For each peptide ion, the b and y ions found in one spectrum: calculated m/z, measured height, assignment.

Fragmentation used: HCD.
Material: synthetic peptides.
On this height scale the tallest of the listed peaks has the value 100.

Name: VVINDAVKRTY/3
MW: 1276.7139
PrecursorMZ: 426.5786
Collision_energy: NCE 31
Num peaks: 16
182.0812 3 y1
199.1441 21 b2
283.1288 3 y2
369.2189 8 y6++
426.2711 5 b4
426.7323 18 y7++
439.2299 13 y3
483.7538 65 y8++
540.2958 100 y9++
541.2980 16 b5
567.3250 26 y4
589.8300 38 y10++
666.3933 19 y5
737.4304 23 y6
852.4574 29 y7
966.5003 38 y8

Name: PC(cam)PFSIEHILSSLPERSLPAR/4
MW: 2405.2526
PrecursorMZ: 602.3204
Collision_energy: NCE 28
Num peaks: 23
175.1190 3 y1
258.0907 32 b2
350.2166 1 y6++
463.2643 1 y8++
484.7184 12 b8++
525.9704 6 y14+++
541.2604 5 b9++
563.3224 4 y10++
568.9846 2 y15+++
606.8384 12 y11++
635.6899 6 y17+++
663.3804 35 y12++
684.7127 6 y18+++
717.0637 100 y19+++
719.9225 14 y13++
770.4072 10 y20+++
788.4519 11 y14++
831.3705 4 b7
852.9732 6 y15++
909.5153 2 y16++
953.0312 8 y17++
968.4294 1 b8
1026.5654 2 y18++

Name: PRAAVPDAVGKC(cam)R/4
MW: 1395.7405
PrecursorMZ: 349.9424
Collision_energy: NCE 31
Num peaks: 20
163.1028 3 b3++
175.1190 14 y1
198.6213 12 b4++
254.1611 14 b2
260.6367 4 y4++
301.4886 17 y8+++
310.1709 9 y5++
325.1983 15 b3
335.1496 13 y2
345.6894 12 y6++
396.2354 100 b4
403.2029 20 y7++
451.7293 34 y8++
463.2446 6 y3
495.3038 19 b5
520.2661 62 y4
619.3344 19 y5
690.3716 21 y6
707.3835 2 b7
805.3985 24 y7

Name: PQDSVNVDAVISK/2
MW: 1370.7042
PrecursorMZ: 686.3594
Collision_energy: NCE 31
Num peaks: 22
147.1128 17 y1
226.1186 96 b2
234.1448 76 y2
341.1456 56 b3
347.2289 55 y3
428.1776 26 b4
446.2973 17 y4
517.3344 30 y5
527.2460 15 b5
632.3614 32 y6
637.8329 4 y12++
641.2889 15 b6
731.4298 17 y7
740.3574 19 b7
845.4727 61 y8
855.3843 19 b8
926.4214 26 b9
944.5411 21 y9
1025.4899 25 b10
1031.5731 33 y10
1146.6001 100 y11
1274.6587 19 y12

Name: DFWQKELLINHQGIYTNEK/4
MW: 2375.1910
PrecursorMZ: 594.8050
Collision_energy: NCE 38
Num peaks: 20
147.1128 97 y1
263.1026 29 b2
276.1554 32 y2
390.1983 48 y3
449.1819 16 b3
491.2460 65 y4
545.2698 32 y9++
602.2913 19 y10++
654.3093 77 y5
658.8333 19 y11++
715.3754 35 y12++
767.3934 23 y6
824.4149 100 y7
834.3781 52 b6
836.4387 16 y14++
943.4834 13 b15++
947.4622 13 b7
952.4734 35 y8
1060.5463 13 b8
1089.5323 29 y9

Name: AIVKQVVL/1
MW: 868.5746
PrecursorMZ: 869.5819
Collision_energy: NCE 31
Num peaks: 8
185.1284 36 b2
284.1969 33 b3
412.2918 20 b4
540.3504 86 b5
586.3923 34 y5
639.4188 100 b6
685.4607 9 y6
738.4872 42 b7

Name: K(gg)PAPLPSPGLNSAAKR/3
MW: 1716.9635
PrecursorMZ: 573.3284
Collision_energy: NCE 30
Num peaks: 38
175.1190 7 y1
254.6475 2 b4++
266.6637 2 y5++
303.2139 1 y2
311.1896 1 b5++
323.6852 6 y6++
340.1979 8 b2
359.7159 9 b6++
374.2510 4 y3
380.2272 6 y7++
403.2320 4 b7++
408.7379 2 y8++
411.2350 20 b3
445.2881 8 y4
451.7584 1 b8++
457.2643 100 y9++
480.2691 5 b9++
500.7803 4 y10++
508.2878 5 b4
532.3202 16 y5
536.8111 3 b10++
549.3067 30 y11++
593.8326 1 b11++
605.8488 4 y12++
621.3719 58 b5
637.3486 2 b12++
646.3631 33 y6
654.3751 17 y13++
689.8937 9 y14++
738.4201 14 y15++
759.4471 8 y7
805.4567 30 b7
816.4686 21 y8
913.5214 41 y9
959.5309 10 b9
1000.5534 13 y10
1072.6150 2 b10
1097.6062 12 y11